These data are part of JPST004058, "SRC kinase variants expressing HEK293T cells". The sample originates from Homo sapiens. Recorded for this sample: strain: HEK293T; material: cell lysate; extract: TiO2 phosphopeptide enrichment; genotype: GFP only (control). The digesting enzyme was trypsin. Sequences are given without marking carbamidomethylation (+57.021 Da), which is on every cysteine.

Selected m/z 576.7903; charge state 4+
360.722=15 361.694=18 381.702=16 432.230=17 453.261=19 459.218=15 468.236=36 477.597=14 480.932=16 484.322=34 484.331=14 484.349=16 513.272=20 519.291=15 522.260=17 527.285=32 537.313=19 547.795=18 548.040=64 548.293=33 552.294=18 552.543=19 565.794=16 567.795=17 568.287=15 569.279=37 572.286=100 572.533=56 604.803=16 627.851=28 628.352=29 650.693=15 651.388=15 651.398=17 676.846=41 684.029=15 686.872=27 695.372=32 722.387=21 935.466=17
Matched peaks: 484.322: y4+, 676.846: y11++, 522.260: y13+++, 627.851: y11-H3PO4++, 722.387: b6-H2O+, 361.694: b6-H2O++, 468.236: b8-NH3++, 565.794: b10-H2O++, 686.872: b12-NH3++, 552.294: precursor-H3PO4++++, 572.286: precursor-H2O++++, 572.533: precursor-NH3++++, 552.543: precursor-H3PO4++++ iso1, 628.352: y11-H3PO4++ iso1
Best hit: QEEKPKPDPVLKS[+79.9663]PS[+79.9663]PVLR
Probability correct: 0.60
Competing matches: something unlisted - 0.40